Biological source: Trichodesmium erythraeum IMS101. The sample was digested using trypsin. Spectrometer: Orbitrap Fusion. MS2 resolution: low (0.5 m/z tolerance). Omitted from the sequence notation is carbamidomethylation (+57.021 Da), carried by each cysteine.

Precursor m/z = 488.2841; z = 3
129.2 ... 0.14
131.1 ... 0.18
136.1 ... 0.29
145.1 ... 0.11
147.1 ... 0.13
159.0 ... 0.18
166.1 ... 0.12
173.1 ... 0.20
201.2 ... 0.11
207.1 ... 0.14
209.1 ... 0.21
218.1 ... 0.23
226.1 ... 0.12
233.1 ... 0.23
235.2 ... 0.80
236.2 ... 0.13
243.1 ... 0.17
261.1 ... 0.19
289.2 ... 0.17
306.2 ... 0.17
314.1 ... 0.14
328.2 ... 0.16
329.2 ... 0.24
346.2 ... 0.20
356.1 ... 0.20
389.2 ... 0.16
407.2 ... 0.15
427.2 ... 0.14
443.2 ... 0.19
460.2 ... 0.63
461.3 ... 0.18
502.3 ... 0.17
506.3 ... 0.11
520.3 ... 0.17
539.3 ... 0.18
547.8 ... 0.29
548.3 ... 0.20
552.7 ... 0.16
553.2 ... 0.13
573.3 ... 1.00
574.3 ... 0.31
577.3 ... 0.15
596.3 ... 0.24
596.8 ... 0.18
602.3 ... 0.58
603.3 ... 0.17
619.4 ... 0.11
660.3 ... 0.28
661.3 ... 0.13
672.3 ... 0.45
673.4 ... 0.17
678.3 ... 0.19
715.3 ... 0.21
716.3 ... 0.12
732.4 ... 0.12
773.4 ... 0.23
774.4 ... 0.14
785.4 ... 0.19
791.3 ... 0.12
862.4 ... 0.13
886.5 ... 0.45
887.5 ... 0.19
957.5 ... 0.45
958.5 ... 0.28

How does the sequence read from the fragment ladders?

The precursor at m/z 488.2841, charge 3+, has a neutral mass of 1461.830 Da.

y ions, from the C-terminus, starting at water plus a proton (19.018):
y1 147.1: +128.1 = K/Q
y2 218.1: +71.0 = A
y3 346.2: +128.1 = K/Q
y4 460.2: +114.0 = N
y5 573.3: +113.1 = L/I
y6 672.3: +99.0 = V
y7 785.4: +113.1 = L/I
y8 886.5: +101.1 = T
y9 957.5: +71.0 = A
Difference between MH+ and the last y ion: 505.3 = a gap that this step does not resolve

b ladder, starting at 1.007 for a proton, read from the N-terminus:
b2 159.0: +158.0 = possibly A + S, or G + T
b 506.3: +347.3 = a gap that this step does not resolve
b 577.3: +71.0 = A
b 678.3: +101.0 = T
b 791.3: +113.0 = L/I

Combined: [gap 158.0][gap 347.3]ATLVLN(K/Q)A(K/Q). These steps give only the mass of each gap. Read L as L or I.

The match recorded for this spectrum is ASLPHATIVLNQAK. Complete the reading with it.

AS weighs 158.069, for the gap of 158.0.
LPH weighs 347.196, for the gap of 347.3.
The peptide's calculated mass is 1461.830 Da.

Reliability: almost certain
Fragment matches: y1 147.1 | y2 218.1 | y3 346.2 | y4 460.2 | y5 573.3 | y6 672.3 | y7 785.4 | y8 886.5 | y9 957.5 | y10^2+ 547.8 | y11^2+ 596.3 | b2 159.0 | b5 506.3 | b6 577.3 | b6^2+ 289.2 | b7 678.3 | b8 791.3 | b10^2+ 502.3 | y3-18 328.2 | y4-17 443.2 | b7-18 660.3 | b8-18 773.4 | a2 131.1 | y4 iso1 461.3 | y5 iso1 574.3 | b7-18 iso1 661.3 | y6 iso1 673.4 | b8-18 iso1 774.4 | y8 iso1 887.5 | y9 iso1 958.5